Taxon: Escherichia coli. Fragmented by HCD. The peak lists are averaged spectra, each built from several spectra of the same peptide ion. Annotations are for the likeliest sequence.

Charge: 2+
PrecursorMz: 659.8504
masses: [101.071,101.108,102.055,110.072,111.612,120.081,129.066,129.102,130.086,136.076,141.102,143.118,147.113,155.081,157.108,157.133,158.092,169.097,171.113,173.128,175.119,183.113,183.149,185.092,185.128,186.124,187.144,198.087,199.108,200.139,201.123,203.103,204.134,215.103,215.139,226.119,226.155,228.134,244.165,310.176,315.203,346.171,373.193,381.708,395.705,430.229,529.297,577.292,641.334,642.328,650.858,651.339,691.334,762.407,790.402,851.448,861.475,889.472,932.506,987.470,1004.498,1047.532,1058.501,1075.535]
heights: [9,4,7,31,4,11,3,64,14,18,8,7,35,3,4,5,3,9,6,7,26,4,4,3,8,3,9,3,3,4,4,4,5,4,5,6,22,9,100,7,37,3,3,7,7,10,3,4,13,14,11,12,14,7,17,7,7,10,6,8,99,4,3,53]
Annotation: immonium K at 101.11, immonium F at 120.08, y1-H2O at 129.10, y1-NH3 at 130.09, AP-CO internal at 141.10, y1 at 147.11, AP internal at 169.10, VD internal at 215.10, y2-H2O at 226.16, y2 at 244.17, y3 at 315.20, b5^2 at 346.17, b6^2 at 395.71, y4 at 430.23, y5 at 529.30, b4 at 577.29, precursor-NH3^2 at 651.34, b5 at 691.33, a6 at 762.41, b6 at 790.40, a7 at 861.48, b7 at 889.47, b8-NH3 at 987.47, b8 at 1004.50, a9 at 1047.53, b9-NH3 at 1058.50, b9 at 1075.54
Candidate sequences:
1. RIFC[Carbamidomethyl]NVVDAPK (confident, 99%)
Mods: carbamidomethylation on C4 | Formula: C58H95N17O16S | Calculated mass: 1317.6863 Da | Matched intensity: 67% | Cleavages seen: 7 of 10 | Protein: Siroheme synthase (cysG, P0AEA8) | Residues: 97-107 | Organism: Escherichia coli | Residues whose order the peaks leave open: R1-C4